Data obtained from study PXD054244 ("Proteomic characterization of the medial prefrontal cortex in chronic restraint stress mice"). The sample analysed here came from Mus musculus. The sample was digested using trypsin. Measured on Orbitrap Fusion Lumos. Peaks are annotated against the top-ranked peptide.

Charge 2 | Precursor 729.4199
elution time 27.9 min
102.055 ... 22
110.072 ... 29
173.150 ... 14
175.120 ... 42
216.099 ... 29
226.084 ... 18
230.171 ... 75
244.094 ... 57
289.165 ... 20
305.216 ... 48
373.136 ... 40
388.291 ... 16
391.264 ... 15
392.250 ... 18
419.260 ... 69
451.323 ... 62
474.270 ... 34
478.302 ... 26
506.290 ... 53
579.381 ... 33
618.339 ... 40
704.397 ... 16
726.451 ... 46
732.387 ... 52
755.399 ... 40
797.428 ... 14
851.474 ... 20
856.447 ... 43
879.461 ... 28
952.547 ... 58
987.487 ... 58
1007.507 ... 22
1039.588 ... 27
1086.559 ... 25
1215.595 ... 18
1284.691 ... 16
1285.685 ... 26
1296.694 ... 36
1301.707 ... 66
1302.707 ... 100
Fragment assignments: 419.260 b1+; 451.323 y1+; 952.547 y5+; 506.290 b2+; 732.387 b4+; 305.216 whole tag; 726.451 y3+; 579.381 y2+; 879.461 b5+; 1039.588 y6+; 478.302 a2+; 1007.507 b6+; 102.055 E immonium; 704.397 a4+; 391.264 a1+
Leading candidate: [+304.2071]-NSPEFQK[+304.2071], near certain
Mods: a TMTpro tag on the N-terminus and a TMTpro tag on K7
Calculated monoisotopic mass: 1456.8171 Da
Explained intensity: 39%
Cleavages seen: 5 of 6
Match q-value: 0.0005
Protein match: Huntingtin (Htt, P42859)
Organism: Mus musculus